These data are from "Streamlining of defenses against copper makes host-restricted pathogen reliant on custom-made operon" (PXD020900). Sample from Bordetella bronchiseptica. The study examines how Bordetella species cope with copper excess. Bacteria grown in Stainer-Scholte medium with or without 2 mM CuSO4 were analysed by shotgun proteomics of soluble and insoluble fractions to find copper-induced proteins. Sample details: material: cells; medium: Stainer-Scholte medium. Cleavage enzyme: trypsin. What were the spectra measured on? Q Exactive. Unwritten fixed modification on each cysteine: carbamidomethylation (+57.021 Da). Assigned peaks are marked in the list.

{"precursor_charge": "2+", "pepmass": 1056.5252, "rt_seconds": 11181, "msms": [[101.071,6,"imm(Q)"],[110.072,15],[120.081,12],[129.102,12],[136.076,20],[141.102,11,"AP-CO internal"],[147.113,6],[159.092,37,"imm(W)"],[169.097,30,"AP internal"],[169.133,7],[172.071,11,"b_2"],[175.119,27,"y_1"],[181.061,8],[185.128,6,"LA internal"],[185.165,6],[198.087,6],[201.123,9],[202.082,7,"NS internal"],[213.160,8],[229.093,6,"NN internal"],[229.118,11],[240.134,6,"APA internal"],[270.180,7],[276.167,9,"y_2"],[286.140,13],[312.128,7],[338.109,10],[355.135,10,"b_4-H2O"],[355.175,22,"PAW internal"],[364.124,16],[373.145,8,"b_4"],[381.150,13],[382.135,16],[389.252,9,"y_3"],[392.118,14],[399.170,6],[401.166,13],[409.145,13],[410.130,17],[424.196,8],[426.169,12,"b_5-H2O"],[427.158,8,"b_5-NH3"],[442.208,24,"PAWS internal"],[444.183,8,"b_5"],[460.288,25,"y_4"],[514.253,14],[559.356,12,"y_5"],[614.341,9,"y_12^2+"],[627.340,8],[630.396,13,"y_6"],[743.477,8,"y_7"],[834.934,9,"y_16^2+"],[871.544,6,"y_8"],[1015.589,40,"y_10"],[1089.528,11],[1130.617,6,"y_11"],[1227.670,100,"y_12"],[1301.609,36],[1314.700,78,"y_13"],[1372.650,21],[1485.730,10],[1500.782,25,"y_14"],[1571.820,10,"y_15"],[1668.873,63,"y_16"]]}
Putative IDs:
#1 GNNSAPAWSPDGSQLAVALTR, probability 0.99
PTMs: none | Molecular formula: C90H142N28O31 | Monoisotopic mass: 2111.0396 Da | Intensity explained: 64% | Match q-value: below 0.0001 | Protein's organism: Bordetella bronchiseptica | Observed mass: 2111.036 Da